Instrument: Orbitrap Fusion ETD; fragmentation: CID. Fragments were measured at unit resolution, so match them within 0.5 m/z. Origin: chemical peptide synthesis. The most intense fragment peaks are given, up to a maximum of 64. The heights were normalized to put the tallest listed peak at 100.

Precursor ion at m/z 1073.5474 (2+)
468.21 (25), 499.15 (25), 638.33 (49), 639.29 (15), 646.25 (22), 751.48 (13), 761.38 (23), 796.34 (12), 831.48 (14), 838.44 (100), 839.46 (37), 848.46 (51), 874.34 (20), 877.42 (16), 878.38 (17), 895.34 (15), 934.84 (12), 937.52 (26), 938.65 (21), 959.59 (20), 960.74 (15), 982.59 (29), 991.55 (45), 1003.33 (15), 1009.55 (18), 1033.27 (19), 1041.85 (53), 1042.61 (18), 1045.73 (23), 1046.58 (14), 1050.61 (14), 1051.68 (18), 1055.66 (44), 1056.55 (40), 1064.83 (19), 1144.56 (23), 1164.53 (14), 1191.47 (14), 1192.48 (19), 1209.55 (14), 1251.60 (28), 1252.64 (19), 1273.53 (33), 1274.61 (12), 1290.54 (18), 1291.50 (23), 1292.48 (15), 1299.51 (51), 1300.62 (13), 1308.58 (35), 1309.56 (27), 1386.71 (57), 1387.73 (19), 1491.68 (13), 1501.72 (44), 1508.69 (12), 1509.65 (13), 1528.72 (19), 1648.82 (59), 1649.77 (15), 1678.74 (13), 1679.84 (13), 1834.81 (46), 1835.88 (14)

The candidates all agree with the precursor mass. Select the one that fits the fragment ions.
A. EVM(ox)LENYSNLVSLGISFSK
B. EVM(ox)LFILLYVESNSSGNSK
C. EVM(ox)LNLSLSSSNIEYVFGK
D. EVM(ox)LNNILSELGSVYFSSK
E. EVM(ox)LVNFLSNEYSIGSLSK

A

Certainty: 90%
Interpreted peaks: y(8) (838.44); y(6) (638.33); y(8) 13C (839.46); b(11) (1308.58); y(12) (1251.60); b(11) 13C (1309.56); y(9) (937.52); y(4) (468.21); b(11)-NH3 (1291.50); y(17)^2 (959.59); b(10)-NH3 (1192.48); y(14) (1528.72); precursor-H2O^2 (1064.83); y(12) 13C (1252.64); b(11)-H2O (1290.54); b(7)-NH3 (878.38); b(7)-H2O (877.42); y(6) 13C (639.29); b(7) (895.34); b(11)-NH3 13C (1292.48); y(11) (1164.53); b(10) (1209.55); y(10) (1050.61); b(10)-H2O (1191.47); b(13)-NH3 (1491.68); b(13) 13C (1509.65); b(15) (1678.74); y(7) (751.48); b(15) 13C (1679.84); b(13) (1508.69)